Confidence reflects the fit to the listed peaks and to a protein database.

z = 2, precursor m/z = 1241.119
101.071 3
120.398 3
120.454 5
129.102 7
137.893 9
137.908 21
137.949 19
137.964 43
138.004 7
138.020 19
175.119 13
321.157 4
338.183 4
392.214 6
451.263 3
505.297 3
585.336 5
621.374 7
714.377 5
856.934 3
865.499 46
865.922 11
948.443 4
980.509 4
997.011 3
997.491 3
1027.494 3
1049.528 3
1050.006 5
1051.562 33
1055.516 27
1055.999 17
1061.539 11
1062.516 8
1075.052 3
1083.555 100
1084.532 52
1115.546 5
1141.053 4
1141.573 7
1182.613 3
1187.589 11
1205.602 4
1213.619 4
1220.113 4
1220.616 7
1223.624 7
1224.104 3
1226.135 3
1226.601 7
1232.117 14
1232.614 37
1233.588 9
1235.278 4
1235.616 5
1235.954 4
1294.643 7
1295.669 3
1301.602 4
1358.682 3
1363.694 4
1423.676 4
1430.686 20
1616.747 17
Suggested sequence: ISDLRESGSIEQDADMIGLLYR 99%
Monoisotopic mass: 2480.2217 Da; Cleavages seen: 13 of 21; Protein match: Replicative DNA helicase (Amuc_0427, B2UNF3)
Labelled peaks: 175.119 = y1, 338.183 = y2, 451.263 = y3, 621.374 = y5, 865.499 = y7, 980.509 = y8, 1051.562 = y9, 1294.643 = y11, 1423.676 = y12, 1083.555 = y19++, 1141.053 = y20++, 585.336 = b5, 714.377 = b6, 1187.589 = b11, 1430.686 = b13, 1616.747 = b15, 321.157 = y2-NH3, 1075.052 = y19-NH3++, 1232.117 = p-H2O++, 1232.614 = p-NH3++, 101.071 = immonium Q

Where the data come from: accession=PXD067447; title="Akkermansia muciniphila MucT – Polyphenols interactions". Sample: Akkermansia muciniphila ATCC BAA-835. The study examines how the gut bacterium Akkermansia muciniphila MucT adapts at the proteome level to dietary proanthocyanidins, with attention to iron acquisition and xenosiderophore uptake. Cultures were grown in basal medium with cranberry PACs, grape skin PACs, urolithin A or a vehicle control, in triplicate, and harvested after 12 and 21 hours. Conditions of this sample: strain: MucT (ATCC BAA-835); material: cells; medium: basal medium; treatment: vehicle control; time: 21 h. The enzyme used for digestion was trypsin. MS instrument: Orbitrap Exploris 480 | fragmentation: HCD.